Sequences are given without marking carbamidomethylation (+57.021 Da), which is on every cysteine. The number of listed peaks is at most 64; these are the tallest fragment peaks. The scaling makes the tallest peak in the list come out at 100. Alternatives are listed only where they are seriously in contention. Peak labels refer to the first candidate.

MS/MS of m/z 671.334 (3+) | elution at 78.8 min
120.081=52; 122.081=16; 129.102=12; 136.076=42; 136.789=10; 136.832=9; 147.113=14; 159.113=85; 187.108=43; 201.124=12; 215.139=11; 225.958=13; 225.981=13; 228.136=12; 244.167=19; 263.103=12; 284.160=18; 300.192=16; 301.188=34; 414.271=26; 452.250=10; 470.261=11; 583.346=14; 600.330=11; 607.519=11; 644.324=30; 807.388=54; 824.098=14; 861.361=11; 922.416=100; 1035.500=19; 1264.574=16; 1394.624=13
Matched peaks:
imm F	120.081
y1-H2O	129.102
imm Y	136.076
y1	147.113
a2	159.113
b2	187.108
internal SI	201.124
internal IT	215.139
internal NL	228.136
y2	244.167
internal FD	263.103
y3-NH3	284.160
b3	300.192
y3	301.188
y4	414.271
b5-H2O	470.261
b6-H2O	583.346
y6	644.324
y7	807.388
y8	922.416
y9	1035.500
y11	1264.574
y12-NH3	1394.624
Likeliest peptide: SVITSIFDNLDYDDIGPK
Match confidence: 0.99
PTMs: none
Molecular formula: C90H138N20O32
Intensity explained: 85%
Backbone bonds with an ion: 11 of 17
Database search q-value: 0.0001
Source protein: Rhomboid 5 homolog 1b (Drosophila) (LOC118287910, A0A8D3CDU4)
Organism: Scophthalmus maximus
Measured neutral mass: 2010.980 Da

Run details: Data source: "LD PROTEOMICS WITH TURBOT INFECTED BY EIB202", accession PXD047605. The sample was taken from Scophthalmus maximus. Recorded for this sample: material: liver lipid droplets; time: 48 hours post-injection; treatment: PBS injection (control). Protein digestion was performed with trypsin. Fragmentation by HCD; spectra measured on Q Exactive HF.